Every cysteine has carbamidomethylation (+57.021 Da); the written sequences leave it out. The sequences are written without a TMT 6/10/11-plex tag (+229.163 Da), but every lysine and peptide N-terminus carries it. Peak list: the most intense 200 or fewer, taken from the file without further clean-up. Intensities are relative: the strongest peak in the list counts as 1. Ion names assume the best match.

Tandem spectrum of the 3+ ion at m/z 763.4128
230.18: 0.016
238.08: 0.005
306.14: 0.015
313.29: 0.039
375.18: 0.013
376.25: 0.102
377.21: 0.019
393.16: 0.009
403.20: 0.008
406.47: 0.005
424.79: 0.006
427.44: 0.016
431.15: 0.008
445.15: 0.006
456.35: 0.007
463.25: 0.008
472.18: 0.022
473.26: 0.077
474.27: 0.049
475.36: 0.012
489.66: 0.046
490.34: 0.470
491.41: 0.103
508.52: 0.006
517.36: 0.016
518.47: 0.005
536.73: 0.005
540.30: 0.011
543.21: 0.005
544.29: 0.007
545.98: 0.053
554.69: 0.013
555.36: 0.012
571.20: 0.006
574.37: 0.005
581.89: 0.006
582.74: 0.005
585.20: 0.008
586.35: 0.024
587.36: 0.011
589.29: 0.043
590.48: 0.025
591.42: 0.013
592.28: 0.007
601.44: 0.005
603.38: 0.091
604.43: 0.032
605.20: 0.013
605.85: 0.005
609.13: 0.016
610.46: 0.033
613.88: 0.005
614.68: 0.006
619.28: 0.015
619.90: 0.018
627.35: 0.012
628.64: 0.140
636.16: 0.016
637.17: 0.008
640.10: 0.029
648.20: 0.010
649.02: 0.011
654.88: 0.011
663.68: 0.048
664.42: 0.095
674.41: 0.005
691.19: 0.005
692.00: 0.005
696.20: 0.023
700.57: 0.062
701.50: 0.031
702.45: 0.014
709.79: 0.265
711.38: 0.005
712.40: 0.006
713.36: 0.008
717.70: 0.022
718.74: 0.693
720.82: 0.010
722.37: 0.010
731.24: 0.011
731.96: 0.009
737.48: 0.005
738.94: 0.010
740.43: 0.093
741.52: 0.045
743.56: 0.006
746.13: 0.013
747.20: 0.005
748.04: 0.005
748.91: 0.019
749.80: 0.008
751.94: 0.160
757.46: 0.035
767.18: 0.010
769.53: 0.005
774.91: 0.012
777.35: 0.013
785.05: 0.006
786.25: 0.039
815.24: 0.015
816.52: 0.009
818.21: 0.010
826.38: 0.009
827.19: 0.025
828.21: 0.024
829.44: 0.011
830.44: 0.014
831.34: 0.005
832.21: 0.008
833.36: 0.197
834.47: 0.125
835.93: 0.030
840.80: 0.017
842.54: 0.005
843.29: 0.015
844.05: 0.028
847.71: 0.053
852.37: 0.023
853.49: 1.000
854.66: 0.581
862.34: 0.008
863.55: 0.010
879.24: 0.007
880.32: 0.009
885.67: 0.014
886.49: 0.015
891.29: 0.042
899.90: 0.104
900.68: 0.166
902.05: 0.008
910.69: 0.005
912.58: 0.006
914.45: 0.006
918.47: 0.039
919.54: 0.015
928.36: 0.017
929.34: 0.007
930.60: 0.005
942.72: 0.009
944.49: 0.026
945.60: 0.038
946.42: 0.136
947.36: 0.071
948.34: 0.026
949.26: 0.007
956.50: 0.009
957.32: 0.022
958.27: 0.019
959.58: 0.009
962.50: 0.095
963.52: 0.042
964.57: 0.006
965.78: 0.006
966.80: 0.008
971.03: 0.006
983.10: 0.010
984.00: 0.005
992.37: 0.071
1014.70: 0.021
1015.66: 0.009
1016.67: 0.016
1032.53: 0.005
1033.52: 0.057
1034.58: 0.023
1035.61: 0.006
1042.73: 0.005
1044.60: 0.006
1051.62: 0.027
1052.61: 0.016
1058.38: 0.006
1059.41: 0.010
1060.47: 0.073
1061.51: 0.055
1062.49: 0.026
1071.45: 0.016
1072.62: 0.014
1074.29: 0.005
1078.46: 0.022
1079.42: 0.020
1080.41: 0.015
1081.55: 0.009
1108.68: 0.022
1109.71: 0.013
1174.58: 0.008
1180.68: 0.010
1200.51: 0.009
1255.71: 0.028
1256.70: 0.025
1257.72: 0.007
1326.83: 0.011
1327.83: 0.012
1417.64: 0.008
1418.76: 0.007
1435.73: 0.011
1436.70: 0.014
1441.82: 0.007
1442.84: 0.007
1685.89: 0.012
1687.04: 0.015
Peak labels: 376.25 = y1 +K | 490.34 = y2 +N | 603.38 = y3 +I | 962.50 = y6 +DED | 1033.52 = y7 +A | 718.74 = y11^2+ | 740.43 = b4 | 853.49 = b5 +I | 1051.62 = b7 +PT | 1108.68 = b8 +G | 1255.71 = b9 +F | 628.64 = b9^2+ | 899.90 = b14^2+ | 473.26 = y2-NH3 | 586.35 = y3-NH3 | 944.49 = y6-H2O | 545.98 = b8-H2O^2+ | 709.79 = y11-NH3^2+ or y11-H2O^2+ | 377.21 = y1 13C | 491.41 = y2 13C | 587.36 = y3-NH3 13C | 604.43 = y3 13C | 741.52 = b4 13C | 854.66 = b5 13C | 963.52 = y6 13C | 1034.58 = y7 13C | 1052.61 = b7 13C | 1109.71 = b8 13C | 1256.70 = b9 13C
Suggested sequence: YFSLIPTGFADEDINK (very high)
Mods: only the fixed ones; Elemental formula: C101[13C]8H164N20[15N]2O31; Explained intensity: 56%; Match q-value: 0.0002; From protein: Ethanolamine kinase 1 (ETNK1, Q9HBU6); Measured neutral mass: 2287.217 Da; Order taken from the database: Y1-L4, P6-T7, D11-D13

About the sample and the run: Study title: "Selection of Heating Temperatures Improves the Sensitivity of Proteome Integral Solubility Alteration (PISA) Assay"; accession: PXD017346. Sample species: Homo sapiens. Recorded for this sample: material: cell line lysate. The digestion used trypsin. The instrument was Orbitrap Fusion, and the fragmentation method was CID. Expect fragment mass errors of up to 0.5 m/z.